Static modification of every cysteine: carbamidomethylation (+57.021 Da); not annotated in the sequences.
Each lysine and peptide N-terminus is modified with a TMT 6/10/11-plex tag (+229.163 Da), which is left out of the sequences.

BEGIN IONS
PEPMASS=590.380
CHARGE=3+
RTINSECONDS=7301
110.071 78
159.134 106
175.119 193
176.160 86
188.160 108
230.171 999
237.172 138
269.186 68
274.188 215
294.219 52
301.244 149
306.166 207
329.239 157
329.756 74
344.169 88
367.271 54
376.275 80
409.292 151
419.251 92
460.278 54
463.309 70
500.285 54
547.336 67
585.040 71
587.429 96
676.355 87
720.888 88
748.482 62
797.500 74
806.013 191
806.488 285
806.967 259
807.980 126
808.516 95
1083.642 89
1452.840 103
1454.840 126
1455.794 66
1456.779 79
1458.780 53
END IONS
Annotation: y1 = 175.119, y2 = 274.188, y4 = 500.285, y7 = 1083.642, b1 = 587.429, b1++ = 294.219, b7++ = 748.482, tag ion = 230.171
Putative peptide: KVPEKPEVR
Conf.: probable, 90%
Alternatives: none close
Modified residues: only the fixed ones
Formula: C72[13C]12H144N17[15N]3O20
Monoisotopic mass: 1768.1179 Da
Share of listed intensity explained: 33%
Backbone bonds with an ion: 5 of 8
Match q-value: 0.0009
Protein's organism: Mus musculus

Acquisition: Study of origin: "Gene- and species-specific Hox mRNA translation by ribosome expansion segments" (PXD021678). Sample organism: Mus musculus. The sample: strain: C3H/10T1/2; material: cell lysate; extract: 4xS1m aptamer RNA pulldown, RNase A eluate. Proteins were digested with trypsin. These are HCD spectra acquired on LTQ Orbitrap Elite.